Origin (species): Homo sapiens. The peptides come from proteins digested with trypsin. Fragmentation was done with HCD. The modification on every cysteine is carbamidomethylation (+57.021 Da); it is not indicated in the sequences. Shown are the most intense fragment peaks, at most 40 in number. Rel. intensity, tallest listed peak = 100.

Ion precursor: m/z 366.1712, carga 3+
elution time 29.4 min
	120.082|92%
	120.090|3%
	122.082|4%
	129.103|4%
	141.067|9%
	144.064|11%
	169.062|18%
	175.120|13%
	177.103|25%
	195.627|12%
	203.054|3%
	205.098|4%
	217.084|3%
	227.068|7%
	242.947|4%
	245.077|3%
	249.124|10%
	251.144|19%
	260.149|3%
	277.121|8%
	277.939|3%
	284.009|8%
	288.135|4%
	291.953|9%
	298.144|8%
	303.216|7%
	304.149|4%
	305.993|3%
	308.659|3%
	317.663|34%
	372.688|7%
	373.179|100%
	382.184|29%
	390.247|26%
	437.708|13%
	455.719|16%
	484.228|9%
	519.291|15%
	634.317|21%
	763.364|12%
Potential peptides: {"EGFEN[Deamidated]ESKR": "very high, 99%"}
Modified residues: deamidation on N5 | Elemental formula: C45H69N13O19 | Calculated monoisotopic mass: 1095.4833 Da | From protein: Guanylate-binding protein 2 (GBP2, P32456) | Location: 561-569 | Taxon: Homo sapiens | Residues whose order the peaks leave open: none
Marked peaks:
imm(F): 120.082
b2-H2O: 169.062
y1: 175.120
internal-GF-CO: 177.103
y3^2: 195.627
internal-GF: 205.098
internal-ES: 217.084
internal-EN[Deamidated]-H2O: 227.068
internal-EN[Deamidated]: 245.077
internal-FE-CO: 249.124
y4-H2O^2: 251.144
y4^2: 260.149
internal-FE: 277.121
y2: 303.216
y7^3: 304.149
y5-H2O^2: 308.659
y5^2: 317.663
y6-H2O^2: 373.179
y6^2: 382.184
y3: 390.247
y7^2: 455.719
y8^2: 484.228
y4: 519.291
y5: 634.317
y6: 763.364